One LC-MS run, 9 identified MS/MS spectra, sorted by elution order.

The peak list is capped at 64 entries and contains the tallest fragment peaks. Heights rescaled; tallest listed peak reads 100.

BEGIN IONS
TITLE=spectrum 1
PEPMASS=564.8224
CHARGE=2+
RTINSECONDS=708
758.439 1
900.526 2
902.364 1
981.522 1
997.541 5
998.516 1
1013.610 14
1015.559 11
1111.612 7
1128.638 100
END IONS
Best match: DVRKRVQDL (high, 90%)
Precursor mass error: -9.6 ppm
Protein's organism: Homo sapiens
Fragment annotation:
1128.638	p
1013.610	y_8
997.541	b_8
758.439	y_6

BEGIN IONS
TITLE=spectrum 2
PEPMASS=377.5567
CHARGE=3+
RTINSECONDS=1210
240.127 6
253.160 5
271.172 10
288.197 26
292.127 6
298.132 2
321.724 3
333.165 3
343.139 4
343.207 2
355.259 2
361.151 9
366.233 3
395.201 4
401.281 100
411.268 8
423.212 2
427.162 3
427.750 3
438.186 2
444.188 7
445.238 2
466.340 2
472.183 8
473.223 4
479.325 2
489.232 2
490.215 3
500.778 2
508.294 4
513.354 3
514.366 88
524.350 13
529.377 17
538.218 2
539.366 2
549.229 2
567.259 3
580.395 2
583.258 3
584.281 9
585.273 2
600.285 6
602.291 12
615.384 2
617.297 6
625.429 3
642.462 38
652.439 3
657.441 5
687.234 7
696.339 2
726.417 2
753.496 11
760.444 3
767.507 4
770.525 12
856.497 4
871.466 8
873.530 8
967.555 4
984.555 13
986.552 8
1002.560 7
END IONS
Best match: KECQKIIRL (very high, 99%)
Precursor mass error: -14.0 ppm
Protein's organism: Homo sapiens
Fragment annotation:
401.281	y_3
514.366	y_4
642.462	y_5
288.197	y_2
984.555	y_8-H2O
770.525	y_6
753.496	y_6-NH3
271.172	y_2-NH3
361.151	b_3
472.183	b_4-NH3
873.530	y_7
1002.560	y_8
617.297	b_5
240.127	b_2-H2O
600.285	b_5-NH3
856.497	y_7-NH3
343.139	b_3-H2O
625.429	y_5-NH3
333.165	a_3
321.724	y_5^2+

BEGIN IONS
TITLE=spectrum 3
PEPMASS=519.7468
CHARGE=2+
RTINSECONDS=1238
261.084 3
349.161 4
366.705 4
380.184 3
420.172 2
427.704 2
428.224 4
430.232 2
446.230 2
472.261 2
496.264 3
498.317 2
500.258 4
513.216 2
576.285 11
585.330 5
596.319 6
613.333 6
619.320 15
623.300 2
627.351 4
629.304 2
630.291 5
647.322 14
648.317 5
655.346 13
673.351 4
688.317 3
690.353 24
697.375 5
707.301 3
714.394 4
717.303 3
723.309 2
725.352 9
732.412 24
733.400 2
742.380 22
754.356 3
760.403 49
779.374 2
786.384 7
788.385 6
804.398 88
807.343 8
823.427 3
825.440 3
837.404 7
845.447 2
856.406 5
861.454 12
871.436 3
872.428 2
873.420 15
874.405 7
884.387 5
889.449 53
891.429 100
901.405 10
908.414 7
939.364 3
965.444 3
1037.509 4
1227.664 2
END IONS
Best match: FSNARALEM (very high, 99%)
Precursor mass error: -16.7 ppm
Protein's organism: Homo sapiens
Fragment annotation:
891.429	y_8
804.398	y_7
889.449	b_8
760.403	b_7
732.412	a_7
690.353	y_6
619.320	y_5
873.420	y_8-H2O
647.322	b_6
861.454	a_8
576.285	b_5
786.384	y_7-H2O
874.405	y_8-NH3
648.317	b_6 13C
630.291	b_6-NH3
261.084	y_2-H2O
871.436	b_8-H2O
872.428	b_8-NH3
629.304	b_6-H2O

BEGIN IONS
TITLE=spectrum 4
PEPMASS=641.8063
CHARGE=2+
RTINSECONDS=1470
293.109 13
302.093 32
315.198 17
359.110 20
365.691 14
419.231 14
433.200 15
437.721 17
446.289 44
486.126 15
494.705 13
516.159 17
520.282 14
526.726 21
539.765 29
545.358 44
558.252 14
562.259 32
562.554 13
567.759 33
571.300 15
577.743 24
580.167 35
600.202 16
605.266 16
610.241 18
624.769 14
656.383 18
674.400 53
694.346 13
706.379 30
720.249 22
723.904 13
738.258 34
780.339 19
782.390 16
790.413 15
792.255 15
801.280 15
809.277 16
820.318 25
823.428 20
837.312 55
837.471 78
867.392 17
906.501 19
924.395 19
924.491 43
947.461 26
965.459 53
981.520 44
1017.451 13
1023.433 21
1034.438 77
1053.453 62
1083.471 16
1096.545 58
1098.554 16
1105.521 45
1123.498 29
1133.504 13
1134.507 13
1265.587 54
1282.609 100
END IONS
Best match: GEDGSYEVKSVL (very high, 99%)
Precursor mass error: -8.4 ppm
Protein's organism: Homo sapiens
Fragment annotation:
1282.609	p
837.471	y_7
1034.438	b_10-H2O
1096.545	y_10
837.312	b_8
674.400	y_6
545.358	y_5
981.520	y_9
446.289	y_4
924.491	y_8
738.258	b_7
567.759	b_11-NH3^2+
302.093	b_3
539.765	y_10-H2O^2+
720.249	b_7-H2O
526.726	b_10^2+
359.110	b_4
906.501	y_8-H2O
656.383	y_6-H2O
315.198	int. VKS
419.231	y_7^2+
1134.507	b_11-NH3
1133.504	b_11-H2O
293.109	int. YE

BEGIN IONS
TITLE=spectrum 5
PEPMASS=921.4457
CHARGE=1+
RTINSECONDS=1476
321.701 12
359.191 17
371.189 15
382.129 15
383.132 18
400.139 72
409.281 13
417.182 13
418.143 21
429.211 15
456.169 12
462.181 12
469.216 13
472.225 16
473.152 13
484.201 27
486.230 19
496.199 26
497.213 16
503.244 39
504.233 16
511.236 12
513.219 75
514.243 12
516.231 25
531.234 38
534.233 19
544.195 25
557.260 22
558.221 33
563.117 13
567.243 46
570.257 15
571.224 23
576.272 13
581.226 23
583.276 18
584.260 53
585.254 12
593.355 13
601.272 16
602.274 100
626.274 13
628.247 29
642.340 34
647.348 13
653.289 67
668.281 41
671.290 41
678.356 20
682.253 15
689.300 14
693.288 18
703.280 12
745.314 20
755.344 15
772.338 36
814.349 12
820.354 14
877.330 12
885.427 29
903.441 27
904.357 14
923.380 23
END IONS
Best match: NESSLASTL (very high, 99%)
Precursor mass error: -7.2 ppm
Protein's organism: Homo sapiens
Fragment annotation:
602.274	b_6
513.219	b_5-H2O
400.139	b_4-H2O
584.260	b_6-H2O
671.290	b_7-H2O
503.244	a_5
531.234	b_5
772.338	b_8-H2O
678.356	y_7
359.191	int. SSLA
689.300	b_7
585.254	b_6-H2O 13C

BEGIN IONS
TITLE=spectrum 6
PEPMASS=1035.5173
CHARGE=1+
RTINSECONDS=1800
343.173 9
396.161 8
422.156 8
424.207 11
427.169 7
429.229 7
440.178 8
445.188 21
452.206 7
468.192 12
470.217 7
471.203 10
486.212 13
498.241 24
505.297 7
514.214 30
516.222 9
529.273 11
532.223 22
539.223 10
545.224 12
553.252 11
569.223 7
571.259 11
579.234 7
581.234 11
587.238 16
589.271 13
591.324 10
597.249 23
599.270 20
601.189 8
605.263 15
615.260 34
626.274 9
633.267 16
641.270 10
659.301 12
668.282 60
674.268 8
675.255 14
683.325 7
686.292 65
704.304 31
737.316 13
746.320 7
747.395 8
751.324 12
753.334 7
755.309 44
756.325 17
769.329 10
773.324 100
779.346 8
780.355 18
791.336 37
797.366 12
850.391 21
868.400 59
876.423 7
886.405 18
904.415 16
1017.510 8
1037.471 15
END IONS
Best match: SEVESTASIL (very high, 99%)
Precursor mass error: -3.0 ppm
Protein's organism: Homo sapiens
Fragment annotation:
773.324	b_8-H2O
686.292	b_7-H2O
791.336	b_8
615.260	b_6-H2O
704.304	b_7
514.214	b_5-H2O
532.223	b_5
445.188	b_4
886.405	b_9-H2O
904.415	b_9
633.267	b_6
591.324	y_6
1017.510	p-H2O
876.423	a_9

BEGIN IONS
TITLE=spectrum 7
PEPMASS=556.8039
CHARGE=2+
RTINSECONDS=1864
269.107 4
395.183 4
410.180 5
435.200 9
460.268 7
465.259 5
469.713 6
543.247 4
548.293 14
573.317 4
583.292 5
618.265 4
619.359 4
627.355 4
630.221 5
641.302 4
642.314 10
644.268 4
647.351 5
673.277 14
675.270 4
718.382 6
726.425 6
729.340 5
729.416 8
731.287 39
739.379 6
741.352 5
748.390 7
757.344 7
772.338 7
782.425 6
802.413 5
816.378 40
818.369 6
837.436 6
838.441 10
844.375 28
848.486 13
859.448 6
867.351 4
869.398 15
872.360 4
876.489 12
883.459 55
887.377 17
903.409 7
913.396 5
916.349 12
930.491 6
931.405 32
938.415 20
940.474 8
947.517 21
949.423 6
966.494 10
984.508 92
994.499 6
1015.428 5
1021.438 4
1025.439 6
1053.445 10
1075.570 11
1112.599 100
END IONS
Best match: KTTERIFAF (very high, 99%)
Precursor mass error: -8.4 ppm
Protein's organism: Homo sapiens
Fragment annotation:
1112.599	p
984.508	y_8
883.459	y_7
947.517	b_8
548.293	p-NH3^2+
848.486	a_7
876.489	b_7
966.494	y_8-H2O
729.416	b_6
859.448	b_7-NH3
782.425	y_6
930.491	b_8-NH3
465.259	b_8-H2O^2+

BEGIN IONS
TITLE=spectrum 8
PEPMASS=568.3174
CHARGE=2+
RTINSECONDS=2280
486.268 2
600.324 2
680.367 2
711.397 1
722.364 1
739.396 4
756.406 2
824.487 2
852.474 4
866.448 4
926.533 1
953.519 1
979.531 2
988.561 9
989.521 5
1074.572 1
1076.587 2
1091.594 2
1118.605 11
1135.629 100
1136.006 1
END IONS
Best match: RLWGSRLTF (high, 90%)
Precursor mass error: -8.4 ppm
Protein's organism: Homo sapiens
Fragment annotation:
1135.629	p
739.396	b_6-NH3
852.474	b_7-NH3
866.448	y_7
979.531	y_8
600.324	b_5
680.367	y_6
953.519	b_8-NH3

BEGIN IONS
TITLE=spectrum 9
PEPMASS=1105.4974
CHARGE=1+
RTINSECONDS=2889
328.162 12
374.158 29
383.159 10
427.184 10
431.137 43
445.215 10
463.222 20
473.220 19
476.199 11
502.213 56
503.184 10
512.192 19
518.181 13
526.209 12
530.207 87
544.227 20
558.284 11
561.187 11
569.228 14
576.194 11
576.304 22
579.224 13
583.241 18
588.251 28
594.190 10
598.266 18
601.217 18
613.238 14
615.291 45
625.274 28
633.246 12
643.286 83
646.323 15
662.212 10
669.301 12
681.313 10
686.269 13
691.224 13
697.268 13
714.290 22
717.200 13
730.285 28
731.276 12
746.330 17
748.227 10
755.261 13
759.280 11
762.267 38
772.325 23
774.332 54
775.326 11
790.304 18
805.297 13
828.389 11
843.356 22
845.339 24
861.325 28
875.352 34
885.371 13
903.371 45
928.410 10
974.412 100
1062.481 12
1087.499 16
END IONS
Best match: GEEDVIMEAL (very high, 99%)
Precursor mass error: -9.7 ppm
Protein's organism: Homo sapiens
Fragment annotation:
974.412	b_9
530.207	b_5
643.286	b_6
502.213	a_5
774.332	b_7
903.371	b_8
615.291	a_6
431.137	b_4
625.274	b_6-H2O
576.304	y_5
463.222	y_4
512.192	b_5-H2O
746.330	a_7
1087.499	p-H2O
885.371	b_8-H2O
775.326	b_7 13C
445.215	y_4-H2O

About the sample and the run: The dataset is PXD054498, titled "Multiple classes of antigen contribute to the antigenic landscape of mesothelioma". The sample originates from Homo sapiens. Digestion enzyme: none used. Analysis was carried out on Bruker Daltonics timsTOF series.